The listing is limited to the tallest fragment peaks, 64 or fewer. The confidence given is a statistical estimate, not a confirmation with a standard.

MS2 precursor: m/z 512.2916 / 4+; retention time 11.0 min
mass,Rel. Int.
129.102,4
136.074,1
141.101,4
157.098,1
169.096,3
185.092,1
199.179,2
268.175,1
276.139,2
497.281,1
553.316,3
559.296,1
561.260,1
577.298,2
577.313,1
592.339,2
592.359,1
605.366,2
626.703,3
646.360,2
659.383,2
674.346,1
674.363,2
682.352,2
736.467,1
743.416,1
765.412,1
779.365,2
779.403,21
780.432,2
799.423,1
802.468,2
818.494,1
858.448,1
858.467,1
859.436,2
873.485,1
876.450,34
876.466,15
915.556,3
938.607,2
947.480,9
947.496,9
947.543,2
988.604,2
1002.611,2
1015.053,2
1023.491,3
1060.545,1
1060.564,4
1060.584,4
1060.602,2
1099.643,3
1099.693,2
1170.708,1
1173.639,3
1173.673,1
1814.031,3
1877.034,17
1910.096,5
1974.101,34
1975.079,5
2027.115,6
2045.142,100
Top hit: APSTM(+15.99)KIKIIAPPERKYS
Probability correct: 0.99
Not ruled out: none found
PTMs: oxidation on M5; Formula: C92H156N24O26S; Calculated mass: 2045.1343 Da; Mass error: +1.4 ppm; Intensity explained: 28%; Backbone bonds with an ion: 9 of 17; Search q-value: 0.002; Measured neutral mass: 2045.137 Da; Stretches of unproven order: S3-K8, R15-S18
Annotation: y7 = 876.450 | y6 = 779.403 | y8 = 947.496 | y17 = 1975.079 | y9 = 1060.584 | a2 = 141.101 | b10 = 1099.643 | b2 = 169.096 | y4 = 553.316 | y5 = 682.352 | int. PERKY = 674.363 | y7-NH3 = 859.436 | y10 = 1173.673 | y7-H2O = 858.448 | int. ERKY = 577.313 | immonium Y = 136.074 | b11 = 1170.708 | b8 = 873.485

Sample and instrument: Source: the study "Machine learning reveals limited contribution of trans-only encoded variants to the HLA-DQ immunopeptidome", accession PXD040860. The sample analysed here came from Homo sapiens. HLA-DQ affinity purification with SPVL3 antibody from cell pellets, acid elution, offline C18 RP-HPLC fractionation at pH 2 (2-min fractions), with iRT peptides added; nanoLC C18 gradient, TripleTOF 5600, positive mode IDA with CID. Experimental condition: run type: fraction series; strain: IHW09084; material: HLA-homozygous B lymphoblastoid cells; medium: RPMI with 15% fetal bovine serum and sodium pyruvate; extract: HLA-DQ-bound peptides (SPVL3 antibody affinity eluate); fraction: RP-HPLC fraction 19. Digestion: none; peptides measured without protease treatment. MS instrument: TripleTOF 5600.